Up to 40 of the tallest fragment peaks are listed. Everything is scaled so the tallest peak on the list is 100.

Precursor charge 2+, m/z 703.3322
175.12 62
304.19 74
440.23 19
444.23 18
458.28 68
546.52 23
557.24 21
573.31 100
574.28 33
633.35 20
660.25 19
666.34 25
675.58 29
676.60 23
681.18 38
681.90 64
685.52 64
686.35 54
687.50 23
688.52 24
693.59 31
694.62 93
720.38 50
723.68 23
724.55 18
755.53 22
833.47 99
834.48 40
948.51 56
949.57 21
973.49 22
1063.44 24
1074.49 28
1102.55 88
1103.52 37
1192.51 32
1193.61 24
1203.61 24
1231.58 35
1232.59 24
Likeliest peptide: GREDDISTVEER, 99%
Modifications: none
Chemical formula: C55H92N18O25
Calculated monoisotopic mass: 1404.6481 Da
Precursor error: +1.2 ppm
Matched intensity: 66%
Bond coverage: 9 of 11
Precursor neutral mass: 1404.650 Da
Residues whose order the peaks leave open: G1-R2, T8-V9
Fragment annotation:
175.12 62 y1+
304.19 74 y2+
440.23 19 b4-H2O+
444.23 18 none
458.28 68 b4+
546.52 23 none
557.24 21 none
573.31 100 b5+
574.28 33 b5+ isotope
633.35 20 y5+
660.25 19 none
666.34 25 none
675.58 29 none
676.60 23 none
681.18 38 none
681.90 64 none
685.52 64 none
686.35 54 none
687.50 23 none
688.52 24 none
693.59 31 none
694.62 93 p-H2O++
720.38 50 y6+
723.68 23 none
724.55 18 none
755.53 22 none
833.47 99 y7+
834.48 40 y7+ isotope
948.51 56 y8+
949.57 21 y8+ isotope
973.49 22 b9+
1063.44 24 y9+
1074.49 28 none
1102.55 88 b10+
1103.52 37 b10+ isotope
1192.51 32 y10+
1193.61 24 y10+ isotope
1203.61 24 a11+
1231.58 35 b11+
1232.59 24 b11+ isotope

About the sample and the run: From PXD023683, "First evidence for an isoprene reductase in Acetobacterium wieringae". Experimental condition: organism: enrichment culture (Acetobacterium wieringae and Comamonas sp.); material: cells; medium: H2/bicarbonate minimal medium; treatment: no isoprene; time: 10 days. Proteolysis was carried out with trypsin. Note that the data were acquired on Orbitrap Fusion Lumos with HCD fragmentation. Fragment masses are of low resolution, good to about 0.5 m/z.